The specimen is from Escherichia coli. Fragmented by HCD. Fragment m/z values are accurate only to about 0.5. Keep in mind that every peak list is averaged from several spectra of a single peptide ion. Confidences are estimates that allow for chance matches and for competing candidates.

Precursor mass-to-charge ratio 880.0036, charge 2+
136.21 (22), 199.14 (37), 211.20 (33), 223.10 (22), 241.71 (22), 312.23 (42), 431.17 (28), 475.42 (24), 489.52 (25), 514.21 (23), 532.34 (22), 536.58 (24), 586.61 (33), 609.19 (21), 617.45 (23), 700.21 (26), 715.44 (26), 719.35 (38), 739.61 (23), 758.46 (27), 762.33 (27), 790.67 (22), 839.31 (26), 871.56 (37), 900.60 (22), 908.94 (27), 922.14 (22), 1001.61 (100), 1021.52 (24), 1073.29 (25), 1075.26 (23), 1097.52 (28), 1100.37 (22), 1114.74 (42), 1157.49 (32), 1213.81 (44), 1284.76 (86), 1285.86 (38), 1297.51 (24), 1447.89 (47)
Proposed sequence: TPLYGIIGNLDLLQTK [0.99]
PTMs: none; Chemical formula: C81H135N19O24; Matched intensity: 47%; Bond coverage: 7 of 15; Protein's organism: Escherichia coli; Stretches of unproven order: T1-P2, G8-L12, L13-K16
Annotation:
  1001.61 y9+
  1284.76 y12+
  1447.89 y13+
  312.23 b3+
  1114.74 y10+
  1285.86 y12+ isotope
  199.14 b2+
  758.46 b7+
  715.44 y13-H2O++
  489.52 y4+
  475.42 b4+
  617.45 a6+
  514.21 b5-H2O+
  532.34 b5+
  136.21 immonium Y